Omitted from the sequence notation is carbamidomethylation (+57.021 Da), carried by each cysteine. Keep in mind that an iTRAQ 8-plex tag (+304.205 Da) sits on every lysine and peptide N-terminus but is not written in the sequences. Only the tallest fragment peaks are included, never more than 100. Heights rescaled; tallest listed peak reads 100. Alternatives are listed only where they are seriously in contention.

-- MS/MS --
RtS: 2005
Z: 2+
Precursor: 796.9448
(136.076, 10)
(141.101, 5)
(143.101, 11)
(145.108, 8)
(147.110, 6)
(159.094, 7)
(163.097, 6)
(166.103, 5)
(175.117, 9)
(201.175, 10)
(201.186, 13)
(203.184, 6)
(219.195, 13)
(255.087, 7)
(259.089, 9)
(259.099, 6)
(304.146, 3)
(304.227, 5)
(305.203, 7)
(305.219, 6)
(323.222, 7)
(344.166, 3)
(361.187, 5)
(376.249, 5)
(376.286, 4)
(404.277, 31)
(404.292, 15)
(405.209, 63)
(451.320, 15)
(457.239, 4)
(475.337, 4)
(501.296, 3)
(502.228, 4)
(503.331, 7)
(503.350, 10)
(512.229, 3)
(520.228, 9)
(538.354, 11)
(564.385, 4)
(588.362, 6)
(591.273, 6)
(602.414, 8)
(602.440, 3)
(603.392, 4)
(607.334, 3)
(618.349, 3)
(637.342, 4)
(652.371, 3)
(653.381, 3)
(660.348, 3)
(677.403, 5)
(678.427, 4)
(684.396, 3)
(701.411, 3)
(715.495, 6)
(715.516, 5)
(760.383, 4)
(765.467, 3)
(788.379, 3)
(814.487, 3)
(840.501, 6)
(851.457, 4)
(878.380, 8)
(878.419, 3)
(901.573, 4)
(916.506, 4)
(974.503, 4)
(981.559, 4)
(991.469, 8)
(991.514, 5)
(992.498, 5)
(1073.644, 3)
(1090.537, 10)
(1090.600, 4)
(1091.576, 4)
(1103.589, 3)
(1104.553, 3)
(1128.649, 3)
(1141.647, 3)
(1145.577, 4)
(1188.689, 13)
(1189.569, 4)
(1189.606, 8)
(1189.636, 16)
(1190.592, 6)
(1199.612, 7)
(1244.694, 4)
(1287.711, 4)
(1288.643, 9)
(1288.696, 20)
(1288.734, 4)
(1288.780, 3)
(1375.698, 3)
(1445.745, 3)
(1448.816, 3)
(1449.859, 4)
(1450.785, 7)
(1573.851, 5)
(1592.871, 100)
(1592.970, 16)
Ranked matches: {"VVVLWTAN(deam)TER": "confident, 99%"}
Modified residues: deamidation on N8 | Theoretical neutral mass: 1591.8877 Da | Precursor mass error: -7.9 ppm | Explained intensity: 40% | Backbone bonds with an ion: 9 of 10 | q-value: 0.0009 | Precursor neutral mass: 1591.875 Da | Stretches of unproven order: T9-E10
Peak assignments: 159.094 = W immonium | 175.117 = y1+ | 376.286 = a1+ | 404.277 = b1+ | 405.209 = y3+ | 502.228 = y4-H2O+ | 503.350 = b2+ | 520.228 = y4+ | 591.273 = y5+ | 602.414 = b3+ | 715.495 = b4+ | 878.380 = y7+ | 901.573 = b5+ | 991.469 = y8+ | 1073.644 = b7+ | 1090.537 = y9+ | 1188.689 = b8+ | 1189.606 = y10+ | 1592.871 = precursor+

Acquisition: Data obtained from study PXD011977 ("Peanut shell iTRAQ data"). The biological material was derived from Arachis hypogaea. Sample details: run type: fraction series; material: shell; extract: high-pH reversed-phase peptide fraction; itraq channels: mixed treatment conditions. Proteolysis was carried out with trypsin. Spectra were acquired on TripleTOF 5600.